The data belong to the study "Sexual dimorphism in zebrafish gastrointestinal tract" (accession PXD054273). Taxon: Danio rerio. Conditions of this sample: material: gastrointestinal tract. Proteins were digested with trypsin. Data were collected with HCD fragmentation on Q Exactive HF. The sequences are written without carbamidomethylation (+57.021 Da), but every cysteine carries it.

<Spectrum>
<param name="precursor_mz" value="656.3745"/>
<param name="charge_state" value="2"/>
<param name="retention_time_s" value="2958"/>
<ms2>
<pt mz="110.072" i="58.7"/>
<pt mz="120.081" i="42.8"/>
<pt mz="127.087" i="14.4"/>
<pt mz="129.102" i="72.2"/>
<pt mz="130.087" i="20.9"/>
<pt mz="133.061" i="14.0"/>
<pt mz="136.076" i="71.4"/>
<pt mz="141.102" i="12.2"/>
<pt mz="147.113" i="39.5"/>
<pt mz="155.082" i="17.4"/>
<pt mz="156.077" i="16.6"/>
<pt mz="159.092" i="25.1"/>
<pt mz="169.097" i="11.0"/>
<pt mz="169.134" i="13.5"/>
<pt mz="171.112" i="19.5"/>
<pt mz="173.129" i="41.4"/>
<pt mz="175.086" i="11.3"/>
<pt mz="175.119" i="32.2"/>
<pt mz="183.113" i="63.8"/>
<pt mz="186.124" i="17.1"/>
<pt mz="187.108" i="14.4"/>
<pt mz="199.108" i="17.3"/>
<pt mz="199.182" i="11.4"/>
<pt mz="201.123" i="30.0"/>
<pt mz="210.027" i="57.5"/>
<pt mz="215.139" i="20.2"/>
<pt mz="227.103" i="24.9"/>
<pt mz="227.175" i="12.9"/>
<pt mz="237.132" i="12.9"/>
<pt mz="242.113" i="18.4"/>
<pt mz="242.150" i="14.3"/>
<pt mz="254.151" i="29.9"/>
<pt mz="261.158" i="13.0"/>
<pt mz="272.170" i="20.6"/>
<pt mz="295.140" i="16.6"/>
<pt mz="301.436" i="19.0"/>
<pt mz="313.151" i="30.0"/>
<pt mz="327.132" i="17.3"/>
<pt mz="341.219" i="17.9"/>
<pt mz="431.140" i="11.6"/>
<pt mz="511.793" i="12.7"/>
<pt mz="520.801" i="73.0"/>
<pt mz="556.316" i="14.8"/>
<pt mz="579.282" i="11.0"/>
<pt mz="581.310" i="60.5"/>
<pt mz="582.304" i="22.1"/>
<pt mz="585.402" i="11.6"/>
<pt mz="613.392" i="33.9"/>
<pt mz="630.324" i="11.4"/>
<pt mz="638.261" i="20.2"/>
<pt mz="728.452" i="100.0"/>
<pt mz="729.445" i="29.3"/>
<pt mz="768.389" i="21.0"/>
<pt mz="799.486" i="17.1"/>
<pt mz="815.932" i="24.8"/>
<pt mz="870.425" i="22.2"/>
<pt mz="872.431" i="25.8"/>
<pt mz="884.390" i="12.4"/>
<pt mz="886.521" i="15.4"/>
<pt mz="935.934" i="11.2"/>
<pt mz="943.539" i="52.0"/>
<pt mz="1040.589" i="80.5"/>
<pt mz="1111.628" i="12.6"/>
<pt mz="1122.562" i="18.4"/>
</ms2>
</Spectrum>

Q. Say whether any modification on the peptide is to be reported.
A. Nope.

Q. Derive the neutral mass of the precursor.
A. The value is 1310.734 Da, the product of (m/z − 1.00728) and 2.

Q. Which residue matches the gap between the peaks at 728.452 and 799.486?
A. The gap amounts to 71.034; the matching residue is alanine (A) at residue mass 71.037.

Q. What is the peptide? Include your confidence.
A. VTAPGSAPVLFPR (99%)

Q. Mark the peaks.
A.
Imm-F: 120.081
a2: 173.129
y1: 175.119
b2-18: 183.113
b2: 201.123
internal PGS: 242.113
b3-18: 254.151
y2: 272.170
internal APGS: 313.151
y10-18^2+: 511.793
y10^2+: 520.801
y11^2+: 556.316
y6: 728.452
y7: 799.486
y8: 886.521
y9: 943.539
b11: 1040.589
y11: 1111.628

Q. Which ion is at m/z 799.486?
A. The peak at m/z 799.486 comes from y7, that is, the last 7 residues (APVLFPR), charge 1+.

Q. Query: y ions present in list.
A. y1, y2, y6, y7, y8, y9, y10 and y11.